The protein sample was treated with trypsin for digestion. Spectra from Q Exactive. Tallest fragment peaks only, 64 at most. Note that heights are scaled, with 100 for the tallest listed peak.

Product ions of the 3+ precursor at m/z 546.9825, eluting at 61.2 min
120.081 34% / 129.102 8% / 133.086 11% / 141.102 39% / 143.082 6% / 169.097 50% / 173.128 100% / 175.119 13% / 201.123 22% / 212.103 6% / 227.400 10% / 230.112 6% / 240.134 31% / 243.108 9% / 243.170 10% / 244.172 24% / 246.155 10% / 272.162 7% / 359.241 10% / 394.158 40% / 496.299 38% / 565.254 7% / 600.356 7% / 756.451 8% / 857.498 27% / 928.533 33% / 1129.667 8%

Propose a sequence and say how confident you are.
{"SIPAAASLATFIHLAR": 0.99}

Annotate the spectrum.
175.12 [y1]; 246.16 [y2]; 359.24 [y3]; 496.30 [y4]; 756.45 [y6]; 857.50 [y7]; 928.53 [y8]; 201.12 [b2]; 173.13 [a2]; 141.10 [internal PA-CO]; 143.08 [internal AA]; 169.10 [internal PA]; 212.10 [internal AAS-H2O]; 230.11 [internal AAS]; 240.13 [internal PAA]; 272.16 [internal ASL]; 120.08 [imm(F)]